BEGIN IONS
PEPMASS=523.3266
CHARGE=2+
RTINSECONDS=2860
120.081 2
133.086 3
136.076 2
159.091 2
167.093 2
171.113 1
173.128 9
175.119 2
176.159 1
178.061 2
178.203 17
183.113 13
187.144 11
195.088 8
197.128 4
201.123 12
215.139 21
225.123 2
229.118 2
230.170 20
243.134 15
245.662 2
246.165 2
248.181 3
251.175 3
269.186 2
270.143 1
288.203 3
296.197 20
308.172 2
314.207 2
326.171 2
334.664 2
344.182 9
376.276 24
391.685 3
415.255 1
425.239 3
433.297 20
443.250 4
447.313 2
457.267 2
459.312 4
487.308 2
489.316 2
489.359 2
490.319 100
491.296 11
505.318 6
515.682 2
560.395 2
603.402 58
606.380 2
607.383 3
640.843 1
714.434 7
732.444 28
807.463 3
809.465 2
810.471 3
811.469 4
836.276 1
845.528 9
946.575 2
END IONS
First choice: VTLELGGK[TMT6plex]
Reliability: 0.99
Precursor error: +0.4 ppm | Explained intensity: 77% | Precursor neutral mass: 1044.639 Da | Order not fixed by the main ion series: none
Fragment assignments: 171.113 int. LG, 173.128 a2, 183.113 b2-18, 187.144 int. TL-28, 197.128 int. TL-18, 201.123 b2, 215.139 int. TL, 225.123 int. LE-18, 230.170 tag ion, 243.134 int. LE, 296.197 b3-18, 314.207 b3, 326.171 int. TLE-18, 344.182 int. TLE, 376.276 y1, 415.255 a4, 425.239 b4-18, 433.297 y2, 443.250 b4, 457.267 int. TLEL, 490.319 y3, 603.402 y4, 714.434 y5-18, 732.444 y5, 845.528 y6, 946.575 y7

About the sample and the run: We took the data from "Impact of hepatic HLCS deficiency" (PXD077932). Species sampled: Mus musculus. Sample details: run type: fraction series; material: liver; genotype: Hlcs floxed; time: 24 h fasted; tmt mix: eGFP-injected control and iCre-injected Hlcs liver knockout; fraction: 22. The protein sample was treated with trypsin for digestion. Instrument used: Orbitrap Fusion Lumos. Fragmentation used: HCD.